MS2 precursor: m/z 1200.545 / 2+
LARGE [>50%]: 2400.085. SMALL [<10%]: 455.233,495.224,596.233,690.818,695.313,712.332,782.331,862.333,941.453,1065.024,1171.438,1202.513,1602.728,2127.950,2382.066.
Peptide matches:
#1 QGSPDQVSPVSEM[Oxidation]TSTSLYQDK (60%)
Observed mass: 2399.075 Da
Labelled peaks: 941.453: y8, 2127.950: y19, 712.332: b7, 596.233: b6-NH3, 695.313: b7-NH3, 782.331: b8-NH3, 2400.085: prec

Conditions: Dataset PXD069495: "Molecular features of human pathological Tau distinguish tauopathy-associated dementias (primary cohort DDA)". Sample organism: Homo sapiens. Recorded for this sample: material: cerebral cortex; clinical group: Alzheimer disease; extract: sarkosyl-insoluble fraction. Proteolysis: trypsin. The instrument in this experiment was timsTOF Pro.